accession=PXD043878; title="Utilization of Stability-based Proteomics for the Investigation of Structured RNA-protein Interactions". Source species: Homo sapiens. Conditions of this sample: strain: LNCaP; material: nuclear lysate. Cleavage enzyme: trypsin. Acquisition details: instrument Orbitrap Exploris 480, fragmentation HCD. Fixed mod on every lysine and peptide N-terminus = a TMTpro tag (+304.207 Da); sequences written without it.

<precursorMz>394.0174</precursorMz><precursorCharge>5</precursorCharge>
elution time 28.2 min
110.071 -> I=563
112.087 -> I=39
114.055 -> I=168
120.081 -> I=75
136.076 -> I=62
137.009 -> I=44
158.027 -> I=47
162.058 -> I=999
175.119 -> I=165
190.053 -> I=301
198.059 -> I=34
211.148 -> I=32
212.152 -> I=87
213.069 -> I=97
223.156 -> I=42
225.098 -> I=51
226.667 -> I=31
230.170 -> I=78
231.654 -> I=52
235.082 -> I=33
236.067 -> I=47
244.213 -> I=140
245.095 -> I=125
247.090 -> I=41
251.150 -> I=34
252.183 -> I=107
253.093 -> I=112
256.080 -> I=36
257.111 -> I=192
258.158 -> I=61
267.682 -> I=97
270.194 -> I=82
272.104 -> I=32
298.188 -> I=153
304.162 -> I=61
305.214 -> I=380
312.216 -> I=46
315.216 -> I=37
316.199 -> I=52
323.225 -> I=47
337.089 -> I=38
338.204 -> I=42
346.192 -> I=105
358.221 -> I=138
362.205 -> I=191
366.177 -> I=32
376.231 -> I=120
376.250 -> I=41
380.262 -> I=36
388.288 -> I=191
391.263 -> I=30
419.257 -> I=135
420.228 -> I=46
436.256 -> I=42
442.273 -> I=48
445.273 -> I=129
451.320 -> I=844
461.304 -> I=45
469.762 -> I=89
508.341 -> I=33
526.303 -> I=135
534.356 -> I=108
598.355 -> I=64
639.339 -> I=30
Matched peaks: imm. H = 110.071 | imm. R-NH3 = 112.087 | y1 = 175.119 | y2 = 304.162 | tag ion = 305.214 | a1 = 391.263 | b1 = 419.257 | y6^2 = 420.228 | y7^2 = 469.762 | y8^2 = 526.303
Best match: NMIDHIVLHREER (99%)
Calculated mass: 1965.0539 Da
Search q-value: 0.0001
Source protein: Zinc finger protein 462 (ZNF462, Q96JM2)
Organism: Homo sapiens
Residues the ladder does not order: M2-H5, L8-E11